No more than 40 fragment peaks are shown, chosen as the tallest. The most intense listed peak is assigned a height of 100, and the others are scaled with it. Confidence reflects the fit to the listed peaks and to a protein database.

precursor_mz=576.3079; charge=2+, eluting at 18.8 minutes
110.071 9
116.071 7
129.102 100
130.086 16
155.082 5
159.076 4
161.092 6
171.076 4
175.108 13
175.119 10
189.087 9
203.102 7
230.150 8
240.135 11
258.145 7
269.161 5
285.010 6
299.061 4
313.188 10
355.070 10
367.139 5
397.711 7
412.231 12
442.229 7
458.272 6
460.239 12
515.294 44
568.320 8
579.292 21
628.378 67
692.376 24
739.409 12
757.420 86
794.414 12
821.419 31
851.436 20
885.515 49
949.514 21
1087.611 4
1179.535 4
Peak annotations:
  175.119 y1
  579.292 y5
  692.376 y6
  821.419 y7
  949.514 y8
  203.102 b2
  460.239 b4
  458.272 y4-CH4SO
  515.294 y5-CH4SO
  628.378 y6-CH4SO
  757.420 y7-CH4SO
  885.515 y8-CH4SO
  313.188 b3-H2O
  442.229 b4-H2O
  175.108 a2
  240.135 GTV-H2O internal
  258.145 GTV internal
Peptide: TTKELGTVM[+15.9949]R (prob. 99%)
Molecular formula: C47H86N14O17S
Calculated monoisotopic mass: 1150.6016 Da
Bonds covered: 5 of 9
Protein match: Calmodulin-1 (CALM1, P0DP23)
Taxon: Homo sapiens

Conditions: Taxonomy: Homo sapiens. Peptides analyzed as is, no protease digest. Source instrument: orbitrap.